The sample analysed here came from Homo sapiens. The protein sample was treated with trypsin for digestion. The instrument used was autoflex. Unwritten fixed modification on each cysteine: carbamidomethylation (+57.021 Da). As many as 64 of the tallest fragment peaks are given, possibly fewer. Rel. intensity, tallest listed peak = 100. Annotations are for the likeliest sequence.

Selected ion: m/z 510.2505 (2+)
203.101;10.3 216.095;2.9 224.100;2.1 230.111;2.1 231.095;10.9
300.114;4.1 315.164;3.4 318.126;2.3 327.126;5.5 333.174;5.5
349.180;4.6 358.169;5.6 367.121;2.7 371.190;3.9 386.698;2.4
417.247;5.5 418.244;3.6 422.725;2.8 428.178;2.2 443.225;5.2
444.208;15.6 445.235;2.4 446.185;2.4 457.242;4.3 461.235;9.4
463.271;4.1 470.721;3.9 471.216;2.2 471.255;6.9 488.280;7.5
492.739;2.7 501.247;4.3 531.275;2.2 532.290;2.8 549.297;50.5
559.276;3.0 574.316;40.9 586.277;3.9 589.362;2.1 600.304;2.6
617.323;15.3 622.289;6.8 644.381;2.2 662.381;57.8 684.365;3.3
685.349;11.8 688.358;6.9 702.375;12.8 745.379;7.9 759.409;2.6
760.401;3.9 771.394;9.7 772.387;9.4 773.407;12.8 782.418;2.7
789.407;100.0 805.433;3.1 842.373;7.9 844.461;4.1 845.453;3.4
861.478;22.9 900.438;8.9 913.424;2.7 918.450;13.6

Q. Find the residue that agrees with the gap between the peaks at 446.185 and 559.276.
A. The observed gap, 113.091, agrees with the residue mass of leucine or isoleucine (L/I), 113.084.

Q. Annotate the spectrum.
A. 333.174 [y3 +EGK], 461.235 [y4 +Q], 574.316 [y5 +L], 702.375 [y6 +Q], 789.407 [y7 +S], 918.450 [y8 +E], 231.095 [b2 +TE], 318.126 [b3 +S], 446.185 [b4 +Q], 559.276 [b5 +L], 315.164 [y3-18], 443.225 [y4-18], 444.208 [y4-17], 684.365 [y6-18], 685.349 [y6-17], 771.394 [y7-18], 772.387 [y7-17], 386.698 [y7-17^2], 900.438 [y8-18], 300.114 [b3-18], 428.178 [b4-18], 203.101 [a2], 531.275 [a5], 501.247 [precursor-18^2], 216.095 [internal SQ], 371.190 [internal LQE], 457.242 [internal SQLQ]

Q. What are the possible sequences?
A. TESQLQEGK
Confidence in the match: 99%

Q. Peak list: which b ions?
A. b2, b3, b4 and b5.